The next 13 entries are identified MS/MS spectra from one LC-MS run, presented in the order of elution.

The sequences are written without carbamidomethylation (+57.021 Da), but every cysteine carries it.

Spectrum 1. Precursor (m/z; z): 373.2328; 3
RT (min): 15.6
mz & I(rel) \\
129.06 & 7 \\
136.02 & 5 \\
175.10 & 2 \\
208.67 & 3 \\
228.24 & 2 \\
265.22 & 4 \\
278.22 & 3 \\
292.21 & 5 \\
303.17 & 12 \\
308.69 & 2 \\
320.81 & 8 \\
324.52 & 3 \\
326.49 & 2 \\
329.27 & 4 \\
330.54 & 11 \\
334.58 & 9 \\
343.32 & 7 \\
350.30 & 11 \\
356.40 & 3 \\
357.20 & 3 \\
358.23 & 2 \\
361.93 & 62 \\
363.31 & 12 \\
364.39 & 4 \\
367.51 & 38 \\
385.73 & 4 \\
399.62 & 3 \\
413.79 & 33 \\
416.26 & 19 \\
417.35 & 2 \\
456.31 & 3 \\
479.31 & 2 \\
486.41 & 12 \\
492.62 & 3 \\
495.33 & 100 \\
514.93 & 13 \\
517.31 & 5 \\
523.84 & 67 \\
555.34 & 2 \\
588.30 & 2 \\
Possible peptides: {"KKLFGQLQR": "99%"}
Matched peaks:
| m/z | ion |
|---|---|
| 175.10 | y1 |
| 303.17 | y2 |
| 330.54 | y8^3 |
| 367.51 | prec-H2O^3 |
| 416.26 | y3 |
| 417.35 | y3 isotope |
| 495.33 | y8^2 |
| 517.31 | b4 |

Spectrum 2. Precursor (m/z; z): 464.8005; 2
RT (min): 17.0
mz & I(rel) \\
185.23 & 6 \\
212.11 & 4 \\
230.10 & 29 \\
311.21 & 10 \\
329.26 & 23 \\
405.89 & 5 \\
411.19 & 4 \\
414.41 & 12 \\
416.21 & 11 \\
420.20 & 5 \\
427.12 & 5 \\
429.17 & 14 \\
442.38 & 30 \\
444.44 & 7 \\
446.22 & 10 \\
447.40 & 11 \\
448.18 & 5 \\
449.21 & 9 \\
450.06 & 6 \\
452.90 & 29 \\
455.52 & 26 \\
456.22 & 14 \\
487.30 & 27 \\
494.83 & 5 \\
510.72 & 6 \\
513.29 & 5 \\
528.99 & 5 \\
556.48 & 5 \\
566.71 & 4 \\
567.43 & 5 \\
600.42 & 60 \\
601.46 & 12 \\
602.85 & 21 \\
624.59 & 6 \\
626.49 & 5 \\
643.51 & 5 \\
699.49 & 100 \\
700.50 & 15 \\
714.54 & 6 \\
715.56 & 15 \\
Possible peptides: {"TKVIAIQR": "99%"}
Matched peaks:
| m/z | ion |
|---|---|
| 212.11 | b2-H2O |
| 230.10 | b2 |
| 311.21 | b3-H2O |
| 329.26 | b3 |
| 416.21 | y3 |
| 442.38 | b4 |
| 487.30 | y4 |
| 513.29 | b5 |
| 600.42 | y5 |
| 601.46 | y5 isotope |
| 626.49 | b6 |
| 699.49 | y6 |
| 700.50 | y6 isotope |

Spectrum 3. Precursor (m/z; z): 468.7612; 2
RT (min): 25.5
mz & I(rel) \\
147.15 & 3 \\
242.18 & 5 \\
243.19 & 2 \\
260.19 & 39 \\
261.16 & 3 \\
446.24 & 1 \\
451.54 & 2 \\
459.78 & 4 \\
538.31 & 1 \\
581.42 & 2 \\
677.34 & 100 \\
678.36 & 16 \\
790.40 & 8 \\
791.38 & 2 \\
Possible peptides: {"YRELDLK": "90%"}
Matched peaks:
| m/z | ion |
|---|---|
| 147.15 | y1 |
| 242.18 | y2-H2O |
| 260.19 | y2 |
| 459.78 | prec-H2O^2 |
| 677.34 | b5 |
| 678.36 | b5 isotope |
| 790.40 | b6 |
| 791.38 | b6 isotope |

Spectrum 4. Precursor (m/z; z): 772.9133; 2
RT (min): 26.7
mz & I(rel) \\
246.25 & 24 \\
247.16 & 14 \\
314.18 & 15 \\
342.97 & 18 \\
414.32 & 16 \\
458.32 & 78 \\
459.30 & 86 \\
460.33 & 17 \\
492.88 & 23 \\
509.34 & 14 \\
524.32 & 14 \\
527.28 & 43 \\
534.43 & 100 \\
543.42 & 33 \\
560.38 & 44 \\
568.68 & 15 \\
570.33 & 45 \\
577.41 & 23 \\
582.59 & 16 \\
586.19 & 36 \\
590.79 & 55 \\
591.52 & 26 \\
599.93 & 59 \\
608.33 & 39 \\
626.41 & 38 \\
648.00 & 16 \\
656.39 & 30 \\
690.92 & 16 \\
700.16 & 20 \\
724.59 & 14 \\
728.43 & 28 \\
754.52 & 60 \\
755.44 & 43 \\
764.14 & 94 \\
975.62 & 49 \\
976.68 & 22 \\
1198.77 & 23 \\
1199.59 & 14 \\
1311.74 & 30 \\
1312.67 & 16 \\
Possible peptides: {"RLANDHYNTLISK": "99%"}
Matched peaks:
| m/z | ion |
|---|---|
| 492.88 | b8^2 |
| 543.42 | b9^2 or y5-H2O |
| 570.33 | b5 |
| 599.93 | b10^2 |
| 656.39 | b11^2 |
| 700.16 | b12^2 |
| 764.14 | prec-H2O^2 |
| 975.62 | y8 |
| 976.68 | y8 isotope |
| 1198.77 | b10 |
| 1199.59 | b10 isotope |
| 1311.74 | b11 |
| 1312.67 | b11 isotope |

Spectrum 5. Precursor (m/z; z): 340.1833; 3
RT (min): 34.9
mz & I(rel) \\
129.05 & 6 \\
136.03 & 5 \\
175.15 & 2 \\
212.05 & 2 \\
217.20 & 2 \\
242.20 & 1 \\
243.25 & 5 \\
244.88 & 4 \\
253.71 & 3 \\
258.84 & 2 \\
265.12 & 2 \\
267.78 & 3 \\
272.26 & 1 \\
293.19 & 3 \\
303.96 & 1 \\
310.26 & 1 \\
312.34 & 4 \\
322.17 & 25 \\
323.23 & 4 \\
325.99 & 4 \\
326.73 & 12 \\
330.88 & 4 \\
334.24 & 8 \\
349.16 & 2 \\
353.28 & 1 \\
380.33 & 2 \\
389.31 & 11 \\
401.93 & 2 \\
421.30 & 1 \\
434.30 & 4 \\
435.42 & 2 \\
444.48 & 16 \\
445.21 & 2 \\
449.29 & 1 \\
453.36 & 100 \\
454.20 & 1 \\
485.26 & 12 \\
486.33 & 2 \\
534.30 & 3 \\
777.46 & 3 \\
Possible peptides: {"IKYEYFR": "99%"}
Matched peaks:
| m/z | ion |
|---|---|
| 136.03 | Y immonium |
| 243.25 | y3^2 |
| 267.78 | b4^2 |
| 322.17 | y2 |
| 334.24 | prec-H2O^3 |
| 380.33 | y5-H2O^2 |
| 389.31 | y5^2 |
| 444.48 | y6-H2O^2 |
| 453.36 | y6^2 |
| 485.26 | y3 |
| 486.33 | y3 isotope |
| 534.30 | b4 |
| 777.46 | y5 |

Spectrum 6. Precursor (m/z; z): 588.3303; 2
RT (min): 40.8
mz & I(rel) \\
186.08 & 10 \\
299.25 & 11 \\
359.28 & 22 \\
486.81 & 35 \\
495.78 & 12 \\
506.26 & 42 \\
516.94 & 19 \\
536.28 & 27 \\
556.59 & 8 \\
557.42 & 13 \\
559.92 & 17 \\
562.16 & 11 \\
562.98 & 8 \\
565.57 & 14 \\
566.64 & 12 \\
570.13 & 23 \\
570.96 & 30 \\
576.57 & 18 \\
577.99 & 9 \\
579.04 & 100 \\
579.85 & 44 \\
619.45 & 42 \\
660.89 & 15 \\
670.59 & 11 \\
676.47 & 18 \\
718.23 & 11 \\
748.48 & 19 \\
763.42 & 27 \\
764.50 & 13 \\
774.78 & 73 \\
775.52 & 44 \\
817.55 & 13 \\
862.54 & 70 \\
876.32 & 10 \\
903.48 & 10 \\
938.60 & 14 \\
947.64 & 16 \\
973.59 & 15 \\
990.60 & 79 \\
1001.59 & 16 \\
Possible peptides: {"GKQNELFAIR": "99%"}
Matched peaks:
| m/z | ion |
|---|---|
| 186.08 | b2 |
| 359.28 | y3 |
| 495.78 | y8^2 |
| 506.26 | y4 |
| 557.42 | b5 |
| 559.92 | y9^2 |
| 579.04 | prec-H2O^2 |
| 619.45 | y5 |
| 748.48 | y6 |
| 817.55 | b7 |
| 862.54 | y7 |
| 973.59 | y8-NH3 or a9 |
| 990.60 | y8 |
| 1001.59 | b9 |

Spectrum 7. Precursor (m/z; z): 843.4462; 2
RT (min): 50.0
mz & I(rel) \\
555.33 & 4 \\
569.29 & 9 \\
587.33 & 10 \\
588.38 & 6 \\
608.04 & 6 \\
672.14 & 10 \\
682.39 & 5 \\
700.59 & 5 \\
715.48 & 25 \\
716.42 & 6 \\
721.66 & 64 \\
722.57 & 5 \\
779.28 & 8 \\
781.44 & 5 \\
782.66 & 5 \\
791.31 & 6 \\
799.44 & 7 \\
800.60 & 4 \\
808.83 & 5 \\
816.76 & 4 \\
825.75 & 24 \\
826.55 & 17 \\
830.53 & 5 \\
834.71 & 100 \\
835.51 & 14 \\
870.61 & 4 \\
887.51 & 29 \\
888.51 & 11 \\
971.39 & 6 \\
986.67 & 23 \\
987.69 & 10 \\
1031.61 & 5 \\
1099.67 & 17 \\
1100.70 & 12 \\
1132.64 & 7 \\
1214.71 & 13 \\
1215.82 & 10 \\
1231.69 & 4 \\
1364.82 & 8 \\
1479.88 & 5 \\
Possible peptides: {"EDVKDIVGDKNAINR": "99%"}
Matched peaks:
| m/z | ion |
|---|---|
| 569.29 | b5-H2O |
| 587.33 | b5 or y5 |
| 608.04 | y11^2 |
| 672.14 | y12^2 |
| 682.39 | b6-H2O |
| 700.59 | b6 |
| 715.48 | y6 |
| 716.42 | y6 isotope |
| 721.66 | y13^2 |
| 781.44 | b7-H2O |
| 799.44 | b7 |
| 800.60 | b7 isotope |
| 830.53 | y7 |
| 834.71 | prec-H2O^2 |
| 870.61 | y8-NH3 |
| 887.51 | y8 |
| 888.51 | y8 isotope |
| 971.39 | b9 |
| 986.67 | y9 |
| 987.69 | y9 isotope |
| 1099.67 | y10 |
| 1100.70 | y10 isotope |
| 1214.71 | y11 |
| 1215.82 | y11 isotope |

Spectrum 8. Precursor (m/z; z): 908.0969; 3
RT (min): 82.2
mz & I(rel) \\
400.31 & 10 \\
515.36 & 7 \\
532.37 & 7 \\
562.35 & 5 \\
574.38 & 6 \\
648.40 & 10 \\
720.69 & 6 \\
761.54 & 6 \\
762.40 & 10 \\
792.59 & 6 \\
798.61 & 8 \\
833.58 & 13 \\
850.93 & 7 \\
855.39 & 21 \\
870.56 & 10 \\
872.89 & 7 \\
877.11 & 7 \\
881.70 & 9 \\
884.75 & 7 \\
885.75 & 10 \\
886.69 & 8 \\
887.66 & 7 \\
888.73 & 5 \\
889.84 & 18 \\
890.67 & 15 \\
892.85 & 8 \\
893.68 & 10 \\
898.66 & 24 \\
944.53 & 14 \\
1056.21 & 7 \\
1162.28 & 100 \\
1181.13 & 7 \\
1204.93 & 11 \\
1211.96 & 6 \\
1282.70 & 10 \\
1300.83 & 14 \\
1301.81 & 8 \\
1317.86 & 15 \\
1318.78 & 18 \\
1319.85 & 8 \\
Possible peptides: {"GDKVPDIDLNFSGEYQPNAHNYTK": "90%"}
Matched peaks:
| m/z | ion |
|---|---|
| 400.31 | b4 |
| 850.93 | y22^3 |
| 885.75 | y15^2 |
| 889.84 | b16^2 |
| 944.53 | y8 |
| 1056.21 | y18^2 |
| 1162.28 | y20^2 |
| 1211.96 | y21^2 |

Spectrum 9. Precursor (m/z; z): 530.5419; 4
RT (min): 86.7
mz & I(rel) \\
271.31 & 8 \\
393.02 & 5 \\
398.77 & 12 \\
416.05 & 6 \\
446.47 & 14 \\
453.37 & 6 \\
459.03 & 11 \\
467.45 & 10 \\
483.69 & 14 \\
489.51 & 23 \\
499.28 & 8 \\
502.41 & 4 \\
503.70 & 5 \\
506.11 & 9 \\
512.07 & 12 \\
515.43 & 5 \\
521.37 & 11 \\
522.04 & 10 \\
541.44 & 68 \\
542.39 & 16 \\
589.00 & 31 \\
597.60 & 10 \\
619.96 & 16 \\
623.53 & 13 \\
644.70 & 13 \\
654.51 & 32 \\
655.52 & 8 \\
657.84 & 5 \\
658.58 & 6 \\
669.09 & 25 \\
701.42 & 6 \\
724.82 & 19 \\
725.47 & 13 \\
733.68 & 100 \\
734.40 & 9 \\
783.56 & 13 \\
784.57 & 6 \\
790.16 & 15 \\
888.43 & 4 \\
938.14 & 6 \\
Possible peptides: {"KKDALTYIENCELPVVVK": "90%"}
Matched peaks:
| m/z | ion |
|---|---|
| 271.31 | y5^2 |
| 446.47 | b11^3 |
| 467.45 | b8^2 |
| 489.51 | b12^3 |
| 541.44 | y5 |
| 542.39 | y5 isotope |
| 589.00 | b10^2 |
| 654.51 | y6 |
| 655.52 | y6 isotope |
| 669.09 | b11^2 |
| 733.68 | b12^2 |
| 783.56 | y7 |
| 784.57 | y7 isotope |
| 790.16 | b13^2 |
| 888.43 | b15^2 |

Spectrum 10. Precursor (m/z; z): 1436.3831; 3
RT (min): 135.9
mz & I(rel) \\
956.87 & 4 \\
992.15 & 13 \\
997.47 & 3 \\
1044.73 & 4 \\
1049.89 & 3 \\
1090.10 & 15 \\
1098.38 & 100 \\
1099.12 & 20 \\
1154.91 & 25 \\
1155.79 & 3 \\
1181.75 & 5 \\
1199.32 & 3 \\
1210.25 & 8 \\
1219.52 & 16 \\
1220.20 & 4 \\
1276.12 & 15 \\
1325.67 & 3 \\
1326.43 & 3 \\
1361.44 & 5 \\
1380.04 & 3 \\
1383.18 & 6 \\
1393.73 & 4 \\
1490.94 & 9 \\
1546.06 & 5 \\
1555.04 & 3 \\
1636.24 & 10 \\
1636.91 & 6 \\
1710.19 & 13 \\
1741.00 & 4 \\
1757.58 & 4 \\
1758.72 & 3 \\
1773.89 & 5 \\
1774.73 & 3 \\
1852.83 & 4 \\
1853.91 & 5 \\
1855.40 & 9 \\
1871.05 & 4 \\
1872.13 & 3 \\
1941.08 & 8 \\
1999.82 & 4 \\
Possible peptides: {"LIGGSGNYQFYQTNDVIEIPDANQFEIVHSELLNQNVK": "90%"}
Matched peaks:
| m/z | ion |
|---|---|
| 992.15 | y17^2 |
| 1044.73 | y9 |
| 1098.38 | y19^2 |
| 1154.91 | y20^2 |
| 1181.75 | y10 |
| 1210.25 | y21-H2O^2 |
| 1219.52 | y21^2 |
| 1276.12 | y22^2 |
| 1393.73 | y12 |
| 1636.24 | y28^2 |
| 1852.83 | b17-H2O |
| 1855.40 | y31^2 |
| 1871.05 | b17 |
| 1872.13 | b17 isotope |
| 1999.82 | b18 |

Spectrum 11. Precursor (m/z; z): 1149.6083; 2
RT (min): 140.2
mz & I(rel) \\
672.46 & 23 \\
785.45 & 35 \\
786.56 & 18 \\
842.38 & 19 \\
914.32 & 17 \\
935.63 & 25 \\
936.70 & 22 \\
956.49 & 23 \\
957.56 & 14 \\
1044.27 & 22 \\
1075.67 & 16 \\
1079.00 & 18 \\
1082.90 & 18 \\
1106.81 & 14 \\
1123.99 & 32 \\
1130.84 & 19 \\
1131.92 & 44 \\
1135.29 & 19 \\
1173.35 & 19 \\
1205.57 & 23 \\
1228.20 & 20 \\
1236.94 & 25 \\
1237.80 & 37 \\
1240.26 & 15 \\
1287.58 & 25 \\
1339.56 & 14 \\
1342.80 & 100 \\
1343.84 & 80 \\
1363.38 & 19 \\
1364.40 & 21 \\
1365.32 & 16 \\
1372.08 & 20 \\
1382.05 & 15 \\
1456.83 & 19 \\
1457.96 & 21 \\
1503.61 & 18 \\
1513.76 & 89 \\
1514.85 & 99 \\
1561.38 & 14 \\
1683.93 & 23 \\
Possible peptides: {"IVIFAAGIGNPYFSTDTTAALR": "90%"}
Matched peaks:
| m/z | ion |
|---|---|
| 672.46 | b7 |
| 785.45 | b8 |
| 786.56 | b8 isotope |
| 842.38 | b9 or y16^2 |
| 935.63 | y9 |
| 956.49 | b10 |
| 957.56 | b10 isotope |
| 1342.80 | y12 |
| 1343.84 | y12 isotope |
| 1456.83 | y13 |
| 1457.96 | y13 isotope |
| 1513.76 | y14 |
| 1514.85 | y14 isotope |
| 1683.93 | y16 |

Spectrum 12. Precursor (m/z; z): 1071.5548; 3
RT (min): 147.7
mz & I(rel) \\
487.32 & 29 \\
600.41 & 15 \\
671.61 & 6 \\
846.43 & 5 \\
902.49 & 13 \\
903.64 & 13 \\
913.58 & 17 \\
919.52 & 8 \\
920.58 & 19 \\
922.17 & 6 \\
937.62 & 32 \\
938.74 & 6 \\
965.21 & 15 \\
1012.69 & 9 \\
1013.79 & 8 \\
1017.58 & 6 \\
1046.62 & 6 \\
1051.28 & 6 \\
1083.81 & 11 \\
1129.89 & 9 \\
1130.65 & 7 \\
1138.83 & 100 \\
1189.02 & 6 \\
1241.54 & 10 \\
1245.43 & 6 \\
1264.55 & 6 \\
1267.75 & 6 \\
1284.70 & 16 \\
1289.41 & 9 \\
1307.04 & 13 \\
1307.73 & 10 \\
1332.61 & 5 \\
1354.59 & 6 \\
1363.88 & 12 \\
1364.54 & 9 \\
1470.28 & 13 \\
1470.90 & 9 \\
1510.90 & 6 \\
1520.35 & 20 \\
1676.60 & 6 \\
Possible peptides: {"YNFIVSNVPSYSPNSIAEFAVNQAINVVR": "90%"}
Matched peaks:
| m/z | ion |
|---|---|
| 487.32 | y4 |
| 600.41 | y5 |
| 671.61 | y6 |
| 913.58 | y8 |
| 919.52 | b8-H2O |
| 920.58 | b8-NH3 |
| 937.62 | b8 |
| 938.74 | b8 isotope |
| 965.21 | y18^2 |
| 1012.69 | y9 |
| 1017.58 | b9-NH3 |
| 1046.62 | y19^2 |
| 1083.81 | y10 |
| 1129.89 | y21-H2O^2 |
| 1138.83 | y21^2 |
| 1245.43 | y23^2 |
| 1267.75 | b11-NH3 |
| 1284.70 | b11 |
| 1307.04 | b24^2 |
| 1363.88 | b25^2 |
| 1470.28 | b27^2 |
| 1510.90 | b28-H2O^2 |

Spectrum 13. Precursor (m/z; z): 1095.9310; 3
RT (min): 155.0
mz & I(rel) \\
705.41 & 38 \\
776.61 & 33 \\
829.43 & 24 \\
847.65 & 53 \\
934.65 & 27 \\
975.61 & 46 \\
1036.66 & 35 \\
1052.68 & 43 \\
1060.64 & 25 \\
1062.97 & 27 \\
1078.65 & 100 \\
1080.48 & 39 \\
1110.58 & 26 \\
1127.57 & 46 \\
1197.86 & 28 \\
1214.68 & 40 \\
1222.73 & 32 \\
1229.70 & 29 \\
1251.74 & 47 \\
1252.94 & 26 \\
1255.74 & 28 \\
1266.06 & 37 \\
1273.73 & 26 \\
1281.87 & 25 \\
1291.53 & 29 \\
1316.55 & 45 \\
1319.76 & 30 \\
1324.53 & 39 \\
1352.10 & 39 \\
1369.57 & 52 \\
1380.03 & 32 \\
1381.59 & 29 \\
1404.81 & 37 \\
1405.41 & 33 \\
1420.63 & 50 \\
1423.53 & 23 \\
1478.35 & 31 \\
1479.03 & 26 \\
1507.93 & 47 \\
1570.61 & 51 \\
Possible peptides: {"GNQFPEGVNALSPQIIIGAQYIQAAGVAFALK": "90%"}
Matched peaks:
| m/z | ion |
|---|---|
| 705.41 | y7 |
| 776.61 | y8 |
| 829.43 | b8 |
| 847.65 | y9 |
| 975.61 | y10 |
| 1036.66 | y20^2 |
| 1080.48 | y21^2 |
| 1110.58 | b11-NH3 |
| 1127.57 | b11 |
| 1214.68 | b12 |
| 1251.74 | y12 |
| 1255.74 | b24^2 |
| 1291.53 | b25^2 |
| 1319.76 | b26^2 |
| 1369.57 | b27^2 |
| 1380.03 | y13 |
| 1404.81 | b28^2 |
| 1420.63 | y28^2 |
| 1478.35 | b29^2 |
| 1507.93 | y15 |
| 1570.61 | b31^2 |

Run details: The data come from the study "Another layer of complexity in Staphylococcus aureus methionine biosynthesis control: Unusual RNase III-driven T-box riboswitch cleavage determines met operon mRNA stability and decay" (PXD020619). This sample is of Staphylococcus aureus subsp. aureus str. Newman origin. Sample details: strain: Newman; material: cells; medium: chemically defined medium without methionine; treatment: methionine addition after methionine deprivation; dose: 10 mM methionine; time: 240 min after methionine addition; method: Orbitrap Elite, label-free. The proteins underwent trypsin digestion. Fragment ions were generated by CID. MS2 resolution: low (0.5 m/z tolerance).